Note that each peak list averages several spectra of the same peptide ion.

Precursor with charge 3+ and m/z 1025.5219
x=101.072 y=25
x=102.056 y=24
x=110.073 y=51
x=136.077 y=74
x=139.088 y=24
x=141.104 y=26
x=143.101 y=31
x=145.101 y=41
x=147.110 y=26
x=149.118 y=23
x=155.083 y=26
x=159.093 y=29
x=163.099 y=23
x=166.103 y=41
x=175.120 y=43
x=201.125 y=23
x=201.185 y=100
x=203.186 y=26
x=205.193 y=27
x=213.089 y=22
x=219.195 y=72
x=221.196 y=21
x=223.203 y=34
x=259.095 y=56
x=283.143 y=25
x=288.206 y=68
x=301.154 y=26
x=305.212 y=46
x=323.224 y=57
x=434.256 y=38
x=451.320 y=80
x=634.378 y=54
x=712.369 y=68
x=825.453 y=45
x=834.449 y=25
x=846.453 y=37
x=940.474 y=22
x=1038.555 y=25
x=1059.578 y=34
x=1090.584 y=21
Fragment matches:
- 288.206: y2
- 712.369: y6
- 634.378: b3
- 305.212: intact tag
- 825.453: y7
- 175.120: y1
- 434.256: b1
- 846.453: b5
- 102.056: E immonium
- 940.474: y8
- 1090.584: b7
Top candidate: [+304.2054]-ETVPDPFFDAADDVVLVDLPPDDLR, 0.90
PTMs: an iTRAQ 8-plex tag on the N-terminus; Monoisotopic mass: 3073.5439 Da; From protein: Sensor protein KdpD (kdpD, P21865); Residues: 164-188

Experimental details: Derived from Escherichia coli. These are HCD spectra.